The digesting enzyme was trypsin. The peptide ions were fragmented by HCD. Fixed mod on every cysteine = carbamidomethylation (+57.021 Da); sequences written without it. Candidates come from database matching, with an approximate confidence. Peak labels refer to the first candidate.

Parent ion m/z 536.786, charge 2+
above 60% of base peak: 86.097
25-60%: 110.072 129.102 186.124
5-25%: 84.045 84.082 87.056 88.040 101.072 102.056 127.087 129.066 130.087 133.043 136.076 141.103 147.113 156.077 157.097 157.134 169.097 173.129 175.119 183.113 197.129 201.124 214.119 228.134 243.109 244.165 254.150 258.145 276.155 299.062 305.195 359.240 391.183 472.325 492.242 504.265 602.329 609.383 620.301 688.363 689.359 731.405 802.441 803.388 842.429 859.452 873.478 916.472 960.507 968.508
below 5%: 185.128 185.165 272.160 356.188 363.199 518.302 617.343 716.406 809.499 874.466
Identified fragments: 147.11 is y1, 276.16 is y2, 391.18 is y3, 504.27 is y4, 859.45 is y7, 214.12 is b2, 129.10 is y1-H2O, 130.09 is y1-NH3, 258.15 is y2-H2O, 842.43 is y7-NH3, 87.06 is a1, 186.12 is a2, 84.05 is immonium E-H2O, 84.08 is immonium K-NH3, 86.10 is immonium L/I, 88.04 is immonium D, 101.07 is immonium Q, 102.06 is immonium E
Peptide: NVQNIIDEK - very strong, 99%
Modifications: none | Molecular formula: C45H77N13O17 | Calculated monoisotopic mass: 1071.5560 Da | Share of listed intensity explained: 49% | Backbone bonds with an ion: 5 of 8 | Neutral mass: 1071.557 Da
Likely also present: QIQEHEQNTPETVHLIAR, charge 4, m/z 536.53; its peaks: 175.12 is y1, 359.24 is y3, 472.33 is y4, 609.38 is y5, 809.50 is y7